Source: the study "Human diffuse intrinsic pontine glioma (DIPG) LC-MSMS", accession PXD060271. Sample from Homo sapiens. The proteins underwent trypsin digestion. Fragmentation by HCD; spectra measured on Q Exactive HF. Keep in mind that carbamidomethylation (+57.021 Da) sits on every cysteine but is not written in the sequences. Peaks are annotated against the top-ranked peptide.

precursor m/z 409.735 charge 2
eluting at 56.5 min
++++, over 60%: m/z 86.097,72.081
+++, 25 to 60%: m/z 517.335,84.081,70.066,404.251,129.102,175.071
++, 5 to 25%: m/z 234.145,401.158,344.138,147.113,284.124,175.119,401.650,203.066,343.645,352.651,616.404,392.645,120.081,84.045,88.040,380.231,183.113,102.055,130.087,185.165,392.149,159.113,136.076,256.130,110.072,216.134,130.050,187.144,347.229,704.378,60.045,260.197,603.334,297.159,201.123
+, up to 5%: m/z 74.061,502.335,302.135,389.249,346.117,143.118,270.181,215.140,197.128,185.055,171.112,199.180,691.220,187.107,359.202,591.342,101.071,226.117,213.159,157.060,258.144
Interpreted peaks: y1 (147.113), y2 (260.197), y4 (517.335), y5 (616.404), b2 (203.066), b3 (302.135), y1-18 (129.102), y1-17 (130.087), b2-18 (185.055), b3-18 (284.124), a1 (88.040), a2 (175.071), internal SV-28 (159.113), internal SV (187.107), internal EK (258.144), imm(S) (60.045), imm(V) (72.081), imm(E-18) (84.045), imm(K-17) (84.081), imm(L/I) (86.097), imm(E) (102.055)
Top hit: DSVEKLK
Est. probability: 0.60
Alternative assignments: DSVEKIK (0.10); something unlisted (0.30)
The I/L forms fit the peaks equally well.
Observed mass: 817.455 Da